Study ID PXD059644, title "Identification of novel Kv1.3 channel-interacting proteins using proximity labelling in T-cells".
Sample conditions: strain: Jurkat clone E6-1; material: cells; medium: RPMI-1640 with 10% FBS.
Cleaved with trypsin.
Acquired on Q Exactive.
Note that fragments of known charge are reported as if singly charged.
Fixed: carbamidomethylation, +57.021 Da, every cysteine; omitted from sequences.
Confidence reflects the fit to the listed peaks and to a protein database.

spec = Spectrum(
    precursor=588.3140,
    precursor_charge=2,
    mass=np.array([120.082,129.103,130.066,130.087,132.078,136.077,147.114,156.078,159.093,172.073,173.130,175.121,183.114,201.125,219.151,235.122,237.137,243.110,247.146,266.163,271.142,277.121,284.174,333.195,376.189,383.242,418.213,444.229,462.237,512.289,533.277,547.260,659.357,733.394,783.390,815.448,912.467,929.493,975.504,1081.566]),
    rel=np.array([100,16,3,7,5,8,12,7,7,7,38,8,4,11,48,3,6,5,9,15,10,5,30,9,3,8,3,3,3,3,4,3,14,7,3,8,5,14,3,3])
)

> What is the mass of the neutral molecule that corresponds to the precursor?
M = (m/z − 1.00728) × 2 = 1174.613 Da.

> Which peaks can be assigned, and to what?
y(1) at 147.114; y(2) at 284.174; y(3) at 383.242; y(4) at 512.289; y(5) at 659.357; y(7) at 815.448; y(8) at 929.493; b(2) at 247.146; b(4) at 418.213; y(1)-H2O at 129.103; y(1)-NH3 at 130.087; y(2)-H2O at 266.163; y(8)-NH3 at 912.467; a(2) at 219.151; a(3) at 333.195; int(NG) at 172.073; int(VH) at 237.137; int(VNG) at 271.142; int(FE) at 277.121; int(VFE) at 376.189; imm F at 120.082

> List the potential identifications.
FVNGVFEVHK [99%]

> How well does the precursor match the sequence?
Theoretical m/z = 588.3140, thus error = 0.0 ppm.